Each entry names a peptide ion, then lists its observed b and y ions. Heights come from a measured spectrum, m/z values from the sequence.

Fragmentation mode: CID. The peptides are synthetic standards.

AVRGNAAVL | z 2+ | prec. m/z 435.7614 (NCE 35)
132.102	4	y_1
231.170	12	y_2
320.680	14	b_7²⁺
327.214	1	b_3
370.214	100	b_8²⁺
569.315	4	b_6
640.353	43	b_7
700.410	1	y_7
739.421	28	b_8

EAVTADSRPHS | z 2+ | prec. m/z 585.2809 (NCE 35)
201.087	20	b_2
243.109	2	y_2
292.151	2	y_5²⁺
300.155	11	b_3
340.162	21	y_3
385.183	5	y_7²⁺
401.203	6	b_4
435.707	60	y_8²⁺
472.240	6	b_5
485.241	64	y_9²⁺
496.263	13	y_4
520.760	18	y_10²⁺
532.760	60	b_10²⁺
674.299	1	b_7
698.322	74	y_6
769.359	61	y_7
830.400	37	b_8
870.406	100	y_8
927.453	2	b_9
969.475	12	y_9

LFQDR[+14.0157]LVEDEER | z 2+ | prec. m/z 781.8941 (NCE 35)
261.160	1	b_2
304.162	29	y_2
389.218	2	b_3
433.204	37	y_3
504.245	2	b_4
530.275	100	y_8²⁺
548.231	20	y_4
587.789	3	y_9²⁺
630.317	1	b_10²⁺
651.818	3	y_10²⁺
674.362	6	b_5
677.274	7	y_5
694.838	2	b_11²⁺
725.352	6	y_11²⁺
776.342	3	y_6
787.446	1	b_6
886.515	9	b_7
889.426	13	y_7
1015.557	24	b_8
1059.543	1	y_8
1130.584	73	b_9
1259.627	39	b_10
1388.669	15	b_11

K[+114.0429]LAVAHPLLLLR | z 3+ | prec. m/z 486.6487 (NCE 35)
175.119	9	y_1
201.147	1	y_3²⁺
257.689	2	y_4²⁺
288.203	5	y_2
299.190	3	b_5²⁺
314.231	1	y_5²⁺
356.229	22	b_2
362.758	92	y_6²⁺
367.719	33	b_6²⁺
401.287	16	y_3
416.245	5	b_7²⁺
427.266	11	b_3
431.287	13	y_7²⁺
466.806	12	y_8²⁺
472.787	15	b_8²⁺
514.371	41	y_4
516.340	23	y_9²⁺
526.335	6	b_4
529.329	5	b_9²⁺
551.858	100	y_10²⁺
585.872	3	b_10²⁺
597.372	27	b_5
608.400	26	y_11²⁺
627.455	14	y_5
642.414	4	b_11²⁺
724.508	63	y_6
734.431	40	b_6
861.567	2	y_7
932.604	2	y_8

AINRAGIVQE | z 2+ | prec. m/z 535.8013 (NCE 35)
185.128	5	b_2
276.119	31	y_2
299.171	3	b_3
375.187	40	y_3
386.719	1	y_7²⁺
398.245	16	b_8²⁺
443.741	10	y_8²⁺
455.272	20	b_4
462.275	61	b_9²⁺
488.271	9	y_4
500.283	9	y_9²⁺
526.310	34	b_5
545.293	4	y_5
583.331	10	b_6
616.330	12	y_6
696.415	98	b_7
772.431	4	y_7
795.484	100	b_8
886.474	19	y_8
923.542	23	b_9

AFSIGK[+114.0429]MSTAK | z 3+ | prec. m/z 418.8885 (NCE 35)
147.113	2	y_1
203.618	1	y_4²⁺
218.150	2	y_2
219.113	24	b_2
306.145	3	b_3
319.198	3	y_3
359.698	3	b_6²⁺
390.208	8	y_6²⁺
406.230	11	y_4
419.229	1	b_4
475.260	9	y_8²⁺
519.258	100	b_9²⁺
537.270	14	y_5
592.311	7	y_10²⁺
836.429	3	y_7

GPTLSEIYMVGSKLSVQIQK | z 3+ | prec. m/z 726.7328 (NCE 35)
256.129	4	b_3
351.711	5	y_6²⁺
369.213	4	b_4
516.314	4	y_4
544.327	7	y_10²⁺
585.288	4	b_6
593.861	2	y_11²⁺
615.382	5	y_5
659.382	5	y_12²⁺
682.350	4	b_13²⁺
698.372	7	b_7
702.414	12	y_6
740.913	16	y_13²⁺
782.408	9	b_15²⁺
797.455	18	y_14²⁺
815.499	9	y_7
831.942	4	b_16²⁺
861.435	4	b_8
861.977	29	y_15²⁺
895.971	2	b_17²⁺
905.493	100	y_16²⁺
952.514	5	b_18²⁺
962.035	32	y_17²⁺
992.476	2	b_9
1012.558	29	y_18²⁺
1016.543	2	b_19²⁺
1091.544	4	b_10

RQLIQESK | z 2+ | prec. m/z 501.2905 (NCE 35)
147.113	2	y_1
234.145	42	y_2
285.167	3	b_2
320.200	2	b_5²⁺
363.187	7	y_3
384.722	5	b_6²⁺
398.251	10	b_3
423.240	2	y_7²⁺
428.238	3	b_7²⁺
491.246	13	y_4
511.335	20	b_4
604.330	3	y_5
639.394	24	b_5
717.414	2	y_6
768.436	100	b_6
845.473	4	y_7
855.468	23	b_7

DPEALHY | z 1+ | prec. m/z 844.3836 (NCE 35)
319.140	14	y_2
413.167	4	b_4
432.224	3	y_3
503.261	8	y_4
526.251	9	b_5
632.304	4	y_5
663.310	30	b_6
729.357	100	y_6

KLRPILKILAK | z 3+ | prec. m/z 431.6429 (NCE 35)
147.113	10	y_1
199.647	2	b_3²⁺
218.150	8	y_2
242.186	2	b_2
286.710	5	y_5²⁺
331.234	10	y_3
343.252	5	y_6²⁺
361.258	5	b_6²⁺
398.287	2	b_3
444.318	27	y_4
448.321	2	y_8²⁺
481.847	8	b_8²⁺
495.340	5	b_4
526.371	12	y_9²⁺
538.389	15	b_9²⁺
572.413	12	y_5
573.908	35	b_10²⁺
582.913	100	y_10²⁺
608.424	5	b_5
685.497	5	y_6
721.508	12	b_6

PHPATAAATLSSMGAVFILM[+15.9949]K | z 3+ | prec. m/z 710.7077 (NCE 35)
235.119	8	b_2
252.632	2	b_5²⁺
288.150	2	b_6²⁺
294.148	11	y_2
323.669	2	b_7²⁺
332.172	2	b_3
334.196	1	y_5²⁺
359.188	2	b_8²⁺
383.730	5	y_6²⁺
403.209	4	b_4
407.232	26	y_3
409.711	5	b_9²⁺
419.249	2	y_7²⁺
447.760	2	y_8²⁺
466.253	8	b_10²⁺
504.257	6	b_5
509.769	16	b_11²⁺
513.280	7	y_9²⁺
520.316	62	y_4
553.285	15	b_12²⁺
556.796	7	y_10²⁺
575.294	10	b_6
600.312	6	y_11²⁺
618.806	27	b_13²⁺
646.331	13	b_7
647.316	31	b_14²⁺
656.854	6	y_12²⁺
667.385	77	y_5
682.835	73	b_15²⁺
717.368	7	b_8
732.369	81	b_16²⁺
742.896	6	y_14²⁺
766.453	39	y_6
778.415	5	y_15²⁺
805.903	100	b_17²⁺
813.933	7	y_16²⁺
818.416	13	b_9
837.490	28	y_7
862.445	75	b_18²⁺
864.457	6	y_17²⁺
894.512	87	y_8
899.976	6	y_18²⁺
918.987	71	b_19²⁺
931.500	7	b_10
948.502	31	y_19²⁺
992.505	92	b_20²⁺
1017.032	4	y_20²⁺
1018.532	6	b_11
1025.552	15	y_9
1105.564	3	b_12
1112.584	9	y_10
1199.616	9	y_11
1236.604	2	b_13
1293.626	2	b_14

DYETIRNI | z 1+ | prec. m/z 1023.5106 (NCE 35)
509.188	2	b_4
515.330	1	y_4
616.378	11	y_5
745.420	1	y_6
778.373	10	b_6
892.416	5	b_7
908.484	100	y_7

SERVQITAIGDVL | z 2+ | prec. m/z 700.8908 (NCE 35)
231.170	2	y_2
357.201	2	b_6²⁺
373.183	2	b_3
403.219	6	y_4
443.243	1	b_8²⁺
472.251	5	b_4
499.785	8	b_9²⁺
516.303	8	y_5
528.296	2	b_10²⁺
585.809	35	b_11²⁺
587.340	13	y_6
592.854	1	y_11²⁺
600.310	8	b_5
635.344	100	b_12²⁺
657.375	6	y_12²⁺
688.388	7	y_7
713.394	11	b_6
801.472	4	y_8
814.442	6	b_7
885.479	14	b_8
929.530	3	y_9
998.563	27	b_9
1028.599	2	y_10
1055.584	3	b_10
1170.611	11	b_11
1269.680	4	b_12

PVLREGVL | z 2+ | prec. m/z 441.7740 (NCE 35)
132.102	5	y_1
197.128	21	b_2
231.170	3	y_2
233.660	4	b_4²⁺
298.182	3	b_5²⁺
310.213	4	b_3
326.692	16	b_6²⁺
376.227	54	b_7²⁺
393.248	2	y_7²⁺
417.234	3	y_4
466.314	11	b_4
573.336	14	y_5
595.356	4	b_5
652.378	15	b_6
686.420	100	y_6
751.446	43	b_7
785.488	14	y_7